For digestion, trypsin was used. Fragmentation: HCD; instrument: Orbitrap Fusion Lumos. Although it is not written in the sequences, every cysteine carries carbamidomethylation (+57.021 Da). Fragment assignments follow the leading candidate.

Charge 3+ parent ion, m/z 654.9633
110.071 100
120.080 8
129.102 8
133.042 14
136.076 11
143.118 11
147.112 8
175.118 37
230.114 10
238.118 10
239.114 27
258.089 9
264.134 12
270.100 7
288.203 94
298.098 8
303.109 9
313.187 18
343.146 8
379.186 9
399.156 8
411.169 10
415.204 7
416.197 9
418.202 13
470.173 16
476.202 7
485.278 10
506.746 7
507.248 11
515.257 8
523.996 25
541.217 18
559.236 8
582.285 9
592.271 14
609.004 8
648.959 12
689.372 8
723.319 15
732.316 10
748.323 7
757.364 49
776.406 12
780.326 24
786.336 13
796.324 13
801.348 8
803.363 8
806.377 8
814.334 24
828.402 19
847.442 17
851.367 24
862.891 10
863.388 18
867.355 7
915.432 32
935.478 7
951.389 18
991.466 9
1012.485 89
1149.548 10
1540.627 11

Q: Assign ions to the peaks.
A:
* 175.118 = y1
* 288.203 = y2
* 757.364 = y6
* 379.186 = y6²⁺
* 828.402 = y7
* 915.432 = y8
* 1012.485 = y9
* 506.746 = y9²⁺
* 1149.548 = y10
* 862.891 = y15²⁺
* 239.114 = b2
* 541.217 = b5
* 814.334 = b7
* 951.389 = b8
* 476.202 = b8²⁺
* 796.324 = b7-H2O
* 559.236 = b10-H2O²⁺
* 786.336 = a7
* 648.959 = precursor-H2O³⁺
* 258.089 = int(PC)
* 270.100 = int(CH-CO)
* 298.098 = int(CH)
* 416.197 = int(CAAL)
* 470.173 = int(PCPD)
* 110.071 = Imm-H
* 133.042 = Imm-C(cam)
* 863.388 = y15²⁺+i

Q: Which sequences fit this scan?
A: HTCAALCHPSAPCPDLR
Confidence: very high
Not ruled out: none in contention

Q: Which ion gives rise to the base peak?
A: Ion Imm-H is the peak at m/z 110.071: the immonium ion of histidine.

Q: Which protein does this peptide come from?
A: NF-X1-type zinc finger protein NFXL1 (NFXL1, Q9SY59), residues 762 to 778; number of other genes with the same peptide: 1.

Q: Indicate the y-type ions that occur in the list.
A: y1, y2, y6, y7, y8, y9, y10 and y15.

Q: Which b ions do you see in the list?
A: b2, b5, b7 and b8.